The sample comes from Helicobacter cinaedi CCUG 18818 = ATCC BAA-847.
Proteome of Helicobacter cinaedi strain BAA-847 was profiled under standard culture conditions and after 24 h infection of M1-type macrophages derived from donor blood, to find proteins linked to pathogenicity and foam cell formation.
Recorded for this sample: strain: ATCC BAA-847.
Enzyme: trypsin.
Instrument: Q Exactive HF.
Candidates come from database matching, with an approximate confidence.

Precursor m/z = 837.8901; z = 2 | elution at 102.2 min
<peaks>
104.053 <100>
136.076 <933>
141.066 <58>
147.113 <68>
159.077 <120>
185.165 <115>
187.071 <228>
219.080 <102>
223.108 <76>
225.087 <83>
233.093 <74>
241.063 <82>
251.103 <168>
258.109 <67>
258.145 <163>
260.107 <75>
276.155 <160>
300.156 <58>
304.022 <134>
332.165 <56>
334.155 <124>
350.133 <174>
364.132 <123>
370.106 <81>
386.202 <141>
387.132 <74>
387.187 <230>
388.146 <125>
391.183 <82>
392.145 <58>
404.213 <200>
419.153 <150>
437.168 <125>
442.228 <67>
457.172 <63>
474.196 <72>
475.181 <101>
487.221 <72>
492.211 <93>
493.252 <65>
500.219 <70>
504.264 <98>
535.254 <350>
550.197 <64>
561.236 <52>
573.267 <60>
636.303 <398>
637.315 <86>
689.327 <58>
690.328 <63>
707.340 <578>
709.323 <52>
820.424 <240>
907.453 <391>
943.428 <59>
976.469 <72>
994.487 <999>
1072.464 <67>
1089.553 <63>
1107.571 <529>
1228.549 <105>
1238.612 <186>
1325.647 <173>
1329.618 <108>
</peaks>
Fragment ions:
147.113 → y1
276.155 → y2
404.213 → y3
535.254 → y4
636.303 → y5
707.340 → y6
820.424 → y7
907.453 → y8
994.487 → y9
1107.571 → y10
1238.612 → y11
1325.647 → y12
187.071 → b2
350.133 → b3
437.168 → b4
258.145 → y2-H2O
386.202 → y3-H2O
387.187 → y3-NH3
689.327 → y6-H2O
976.469 → y9-H2O
1089.553 → y10-H2O
419.153 → b4-H2O
550.197 → b5-H2O
159.077 → a2
219.080 → int(SM)
223.108 → int(YS-CO)
233.093 → int(YS-H2O)
251.103 → int(YS)
258.109 → int(QE)
260.107 → int(MQ)
332.165 → int(SML)
104.053 → imm. M
136.076 → imm. Y
Ranked matches: {"GEYSMLSSIATMQEK": "very high"}
PTMs: none
Monoisotopic mass: 1673.7641 Da
Mass error: +0.9 ppm
Explained intensity: 75%
Protein match: Methyl-accepting chemotaxis protein (HCBAA847_0051, A0AAI8MKM9)
Residues: 259-273
Protein's organism: Helicobacter cinaedi
Neutral mass: 1673.766 Da
Residues the ladder does not order: G1-E2
Likely co-fragmented peptide: LVQAFNAATMHTGVEAYTDNFGR/3 at m/z 838.40, with y4 493.252, y6 709.323, y8 943.428, y9 1072.464